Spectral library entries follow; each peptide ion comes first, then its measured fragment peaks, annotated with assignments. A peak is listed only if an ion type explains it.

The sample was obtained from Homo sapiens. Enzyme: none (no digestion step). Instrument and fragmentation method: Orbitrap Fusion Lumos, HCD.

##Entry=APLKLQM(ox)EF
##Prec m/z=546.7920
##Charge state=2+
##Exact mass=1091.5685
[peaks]
    511.273   100 "y8(2+)"
    924.486   70 "y7"
    166.086   55 "y1"
    141.102   55 "a2"
    277.118   52 "y2-H2O"
    169.097   48 "b2"
    811.402   47 "y6"
    120.081   44 "Imm-F"
    479.274   36 "y8-CH4SO(2+)"
    651.419   30 "b6"
    514.793   29 "parent-CH4SO(2+)"
    860.488   25 "y7-CH4SO"
    927.498   25 "b8"
    442.164   24 "y3"
    798.456   23 "b7"
    1021.539   23 "y8"
    502.764   22 "y8-NH3(2+)"
    183.149   22 "internal-PL-CO"
    502.269   19 "y8-H2O(2+)"
    464.252   18 "b8(2+)"
    399.731   17 "b7(2+)"
    277.085   16 "internal-M(ox)E"
    523.362   16 "b5"
    734.455   15 "b7-CH4SO"
    747.405   15 "y6-CH4SO"
    282.181   14 "b3"
    863.500   13 "b8-CH4SO"
    339.239   12 "internal-PLK"
    211.144   11 "internal-PL"
//
Confidence in the match: secure

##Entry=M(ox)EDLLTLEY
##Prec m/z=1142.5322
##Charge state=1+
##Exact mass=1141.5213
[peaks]
    392.112   100 "b3"
    505.197   79 "b4"
    277.086   49 "b2"
    311.123   39 "y2"
    328.115   30 "b3-CH4SO"
//
Confidence in the match: secure